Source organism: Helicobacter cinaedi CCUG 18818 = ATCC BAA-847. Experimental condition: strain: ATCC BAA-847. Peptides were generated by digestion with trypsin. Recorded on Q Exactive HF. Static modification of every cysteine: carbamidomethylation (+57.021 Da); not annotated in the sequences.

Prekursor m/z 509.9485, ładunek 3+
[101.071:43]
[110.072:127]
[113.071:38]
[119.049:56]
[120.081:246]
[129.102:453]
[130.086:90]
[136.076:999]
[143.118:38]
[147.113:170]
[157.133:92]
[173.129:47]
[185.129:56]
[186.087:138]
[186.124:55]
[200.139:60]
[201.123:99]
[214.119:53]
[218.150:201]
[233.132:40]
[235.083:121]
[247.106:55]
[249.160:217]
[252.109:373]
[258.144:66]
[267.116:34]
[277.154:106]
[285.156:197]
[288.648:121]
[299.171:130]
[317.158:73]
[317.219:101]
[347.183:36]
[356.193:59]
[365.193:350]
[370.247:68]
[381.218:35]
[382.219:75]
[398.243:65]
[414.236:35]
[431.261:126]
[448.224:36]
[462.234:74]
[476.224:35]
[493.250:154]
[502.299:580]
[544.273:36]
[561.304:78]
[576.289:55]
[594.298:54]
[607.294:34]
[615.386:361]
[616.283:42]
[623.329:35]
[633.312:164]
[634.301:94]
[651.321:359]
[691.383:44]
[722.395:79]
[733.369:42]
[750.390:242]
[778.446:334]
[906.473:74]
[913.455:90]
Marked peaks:
* 136.076 = immonium Y
* 502.299 = y5
* 129.102 = y1-H2O
* 252.109 = b2
* 615.386 = y6
* 651.321 = b6
* 365.193 = b3
* 778.446 = y7
* 750.390 = b7
* 249.160 = int YL-CO
* 218.150 = y2
* 285.156 = int ANV
* 147.113 = y1
* 633.312 = b6-H2O
* 493.250 = b4
* 186.087 = int AN
* 299.171 = int LAN
* 110.072 = immonium H
* 431.261 = y4
* 288.648 = b5-H2O 2+
* 235.083 = b2-NH3
* 277.154 = int YL
* 317.219 = y3
* 201.123 = y2-NH3
* 634.301 = b6-NH3
* 157.133 = int LA-CO
* 130.086 = y1-NH3
* 913.455 = b8
* 722.395 = a7
* 462.234 = int YLAN
* 317.158 = b6-H2O 2+
* 258.144 = int TGV
* 398.243 = int LANV
* 200.139 = y2-H2O
* 356.193 = int ANVA
* 185.129 = int LA
* 576.289 = b5-H2O
* 186.124 = int NV-CO
* 594.298 = b5
* 214.119 = int NV
* 101.071 = immonium Q
* 733.369 = b7-NH3
* 448.224 = b8-H2O 2+
* 347.183 = b3-H2O
* 476.224 = b4-NH3
* 414.236 = y4-NH3
* 623.329 = a6
Candidates:
* NHIQTGVYLANVAK (high)
Modified residues: none
Molecular formula: C68H110N20O20
Mass error: +2.1 ppm
Neutral mass: 1526.824 Da
Order not fixed by the main ion series: N1-H2